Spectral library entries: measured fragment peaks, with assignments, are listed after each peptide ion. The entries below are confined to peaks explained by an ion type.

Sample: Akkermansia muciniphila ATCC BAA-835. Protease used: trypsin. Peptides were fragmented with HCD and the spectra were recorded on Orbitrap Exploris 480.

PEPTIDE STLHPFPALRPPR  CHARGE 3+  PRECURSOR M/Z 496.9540
110.071 | 27 immonium H
161.093 | 2 a2
175.119 | 1 y1
189.087 | 3 b2
217.134 | 5 int(PF-CO)
223.155 | 2 int(LH-CO)
235.119 | 2 int(HP)
245.128 | 3 int(PF)
251.150 | 4 int(LH)
284.159 | 2 b3-H2O
369.224 | 3 y3
395.238 | 4 y7-NH3(2+)
396.565 | 12 y10(3+)
403.753 | 11 y7(2+)
411.235 | 7 a4
439.230 | 6 b4
477.288 | 6 y8(2+)
490.947 | 2 precursor-H2O(3+)
525.814 | 100 y9(2+)
585.833 | 2 y10-NH3(2+)
594.343 | 13 y10(2+)
621.378 | 1 y5-NH3
650.887 | 4 y11(2+)
682.406 | 2 int(PFPALR)
789.473 | 4 y7-NH3
806.504 | 6 y7
953.565 | 1 y8
1050.618 | 2 y9
How sure: confident, 99%

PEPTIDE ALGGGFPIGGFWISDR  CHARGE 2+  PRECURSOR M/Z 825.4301
120.081 | 23 immonium F
157.134 | 9 a2
175.119 | 11 y1
185.129 | 4 b2
328.198 | 4 a5
356.194 | 4 b5
377.178 | 6 y3
387.202 | 4 int(WIS)
475.266 | 17 a6
490.264 | 4 y4
503.263 | 6 b6
574.299 | 15 y10(2+)
676.344 | 6 y5
937.455 | 31 y8
1050.538 | 9 y9
1147.591 | 100 y10
1294.663 | 4 y11
1465.720 | 8 y14
How sure: confident, 99%

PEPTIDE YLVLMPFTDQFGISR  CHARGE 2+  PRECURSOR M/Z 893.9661
136.075 | 4 immonium Y
185.165 | 2 int(LV-CO)
213.160 | 5 int(LV)
217.135 | 2 int(LM-CO)
245.130 | 2 int(LM)
249.160 | 12 a2
262.152 | 2 y2
277.155 | 28 b2
326.243 | 4 int(LVL)
344.200 | 3 int(VLM)
376.223 | 31 b3
432.256 | 1 y4
461.312 | 4 a4
489.307 | 9 b4
584.294 | 9 y10(2+)
592.353 | 2 a5
620.345 | 2 b5
649.813 | 3 y11(2+)
707.383 | 8 y6
822.409 | 2 y7
923.459 | 5 y8
1070.526 | 4 y9
1150.561 | 2 y10-NH3
1167.579 | 100 y10
1298.619 | 21 y11
1411.706 | 11 y12
1510.774 | 3 y13
How sure: confident, 99%

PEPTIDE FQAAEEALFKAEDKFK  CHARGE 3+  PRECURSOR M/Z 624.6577
120.081 | 100 immonium F
129.102 | 17 y1-H2O
143.082 | 6 int(AA)
147.112 | 6 y1
201.086 | 6 int(AE)
259.110 | 12 b2-NH3
272.123 | 5 int(AAE)
276.135 | 34 b2
276.171 | 5 y2-H2O
294.181 | 11 y2
330.131 | 9 int(AEE)
347.171 | 7 b3
401.166 | 8 int(AAEE)
422.276 | 7 y3
537.304 | 5 y4
598.836 | 6 y10(2+)
663.356 | 8 y11(2+)
666.345 | 5 y5
719.376 | 8 y6-H2O
727.879 | 11 y12(2+)
737.384 | 15 y6
763.399 | 17 y13(2+)
789.916 | 7 y14-H2O(2+)
798.917 | 56 y14(2+)
865.476 | 14 y7
1012.548 | 18 y8
1125.624 | 8 y9
1196.671 | 6 y10
How sure: confident, 99%